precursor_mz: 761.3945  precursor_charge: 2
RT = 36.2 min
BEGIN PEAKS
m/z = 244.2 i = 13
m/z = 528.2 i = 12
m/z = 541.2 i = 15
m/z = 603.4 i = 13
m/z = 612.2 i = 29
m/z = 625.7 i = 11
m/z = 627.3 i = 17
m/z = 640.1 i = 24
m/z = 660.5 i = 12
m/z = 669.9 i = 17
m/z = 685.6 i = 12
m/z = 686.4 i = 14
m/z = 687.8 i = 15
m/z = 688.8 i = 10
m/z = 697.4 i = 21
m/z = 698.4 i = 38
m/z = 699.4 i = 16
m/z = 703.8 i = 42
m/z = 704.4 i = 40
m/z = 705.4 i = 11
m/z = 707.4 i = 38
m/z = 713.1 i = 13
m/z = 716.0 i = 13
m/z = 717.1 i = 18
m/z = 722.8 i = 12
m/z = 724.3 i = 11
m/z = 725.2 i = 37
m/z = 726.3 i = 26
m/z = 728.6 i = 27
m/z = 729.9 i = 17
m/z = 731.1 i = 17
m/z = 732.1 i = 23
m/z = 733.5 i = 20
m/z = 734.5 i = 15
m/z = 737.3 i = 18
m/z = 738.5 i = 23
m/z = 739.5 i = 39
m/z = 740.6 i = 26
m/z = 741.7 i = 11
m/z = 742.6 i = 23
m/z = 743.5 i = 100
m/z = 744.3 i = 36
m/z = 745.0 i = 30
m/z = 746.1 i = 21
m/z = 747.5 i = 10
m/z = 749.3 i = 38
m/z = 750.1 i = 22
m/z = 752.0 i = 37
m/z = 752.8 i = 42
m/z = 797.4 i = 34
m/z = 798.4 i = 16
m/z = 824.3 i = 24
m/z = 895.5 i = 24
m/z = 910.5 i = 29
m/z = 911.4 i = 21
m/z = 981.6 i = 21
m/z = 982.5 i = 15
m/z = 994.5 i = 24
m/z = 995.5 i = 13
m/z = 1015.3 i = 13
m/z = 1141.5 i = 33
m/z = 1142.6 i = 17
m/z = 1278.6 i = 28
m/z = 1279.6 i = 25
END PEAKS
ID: DSGGSHALVAVFHPK
Reliability: 99%
Formula: C68H104N20O20
Monoisotopic mass: 1520.7736 Da
Backbone bonds with an ion: 11 of 14
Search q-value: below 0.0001
Protein: Cd155 (Pvr, Q91WP1)
Position in protein: 69-83
Precursor neutral mass: 1520.774 Da
Order taken from the database: S5-H6, P14-K15
Peak identities: [(244.2, "y2"), (528.2, "y4"), (541.2, "b6"), (603.4, "y11^2+"), (612.2, "b7"), (627.3, "y5"), (660.5, "y13^2+"), (698.4, "y6"), (699.4, "y6 13C"), (703.8, "y14^2+"), (725.2, "b8"), (752.0, "parent-H2O^2+"), (797.4, "y7"), (798.4, "y7 13C"), (824.3, "b9"), (895.5, "b10"), (910.5, "y8"), (911.4, "y8 13C"), (981.6, "y9"), (982.5, "y9 13C"), (994.5, "b11"), (995.5, "b11 13C"), (1141.5, "b12"), (1142.6, "b12 13C"), (1278.6, "b13"), (1279.6, "b13 13C")]

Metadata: The sample under study is from Mus musculus. Recorded for this sample: material: pulmonary artery smooth muscle cells; treatment: hypoxia. The digest was prepared with trypsin. The mass spectrometer used for acquisition was Orbitrap Fusion ETD. MS2 resolution: low (0.5 m/z tolerance).